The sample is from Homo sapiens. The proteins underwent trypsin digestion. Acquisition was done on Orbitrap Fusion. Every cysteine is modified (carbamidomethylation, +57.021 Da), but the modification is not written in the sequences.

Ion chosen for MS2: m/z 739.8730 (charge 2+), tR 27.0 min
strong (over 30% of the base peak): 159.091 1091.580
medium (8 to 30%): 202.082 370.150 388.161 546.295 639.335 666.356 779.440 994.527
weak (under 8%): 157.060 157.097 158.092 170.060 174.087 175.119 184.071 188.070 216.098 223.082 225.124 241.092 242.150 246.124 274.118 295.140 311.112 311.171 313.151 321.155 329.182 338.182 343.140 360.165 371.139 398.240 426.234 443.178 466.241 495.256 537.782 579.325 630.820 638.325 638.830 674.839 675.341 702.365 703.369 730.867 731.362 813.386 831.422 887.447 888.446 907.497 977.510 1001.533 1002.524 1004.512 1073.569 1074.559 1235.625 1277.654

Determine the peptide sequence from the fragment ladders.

Charge 2+ and m/z 739.8730 put the neutral mass of the precursor at 1477.731 Da.

Series: y; read from: C-terminus; start: water plus a proton (19.018):
y1 175.119: +156.101 = R
y2 338.182: +163.063 = Y
y3 466.241: +128.059 = Q
y4 579.325: +113.084 = L/I
y5 666.356: +87.031 = S
y6 779.440: +113.084 = L/I
y7 907.497: +128.057 = Q
y8 994.527: +87.030 = S
y9 1091.580: +97.053 = P
y10 1277.654: +186.074 = W
End of the y ladder to MH+: 201.08 = possibly N + S (order not shown)

b-ion ladder, read starting at the N-terminus, from a single proton (1.007):
b2 202.082: +201.075 = possibly N + S (order not shown)
b3 388.161: +186.079 = W
b(n) 813.386: +425.225 = unidentified residues

That gives (201.075 Da)WPSQLSLQYR; these steps do not settle the rest. L = Leu or Ile.

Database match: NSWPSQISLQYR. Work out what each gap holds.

NS weighs 201.075, for the gap of 201.075.
Peptide mass: 1477.731 Da (calculated).

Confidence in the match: 99%
Labelled peaks:
mz,ion
1091.58,y9
159.09,imm W
388.16,b3
666.36,y5
639.34,y10++
994.53,y8
546.30,y9++
779.44,y6
370.15,b3-H2O
202.08,b2
313.15,int PSQ
175.12,y1
295.14,int PSQ-H2O
907.50,y7
338.18,y2
242.15,int QI
174.09,a2
731.36,parent-NH3++
579.33,y4
730.87,parent-H2O++
466.24,y3
329.18,int SQI
216.10,int SQ
1073.57,y9-H2O
1277.65,y10
1074.56,y9-NH3
426.23,int PSQI
321.16,y2-NH3
311.17,int SQI-H2O
813.39,b7
184.07,b2-H2O
246.12,int SW-CO
630.82,y10-NH3++
158.09,y1-NH3
360.17,a3
977.51,y8-NH3
537.78,y9-NH3++
274.12,int SW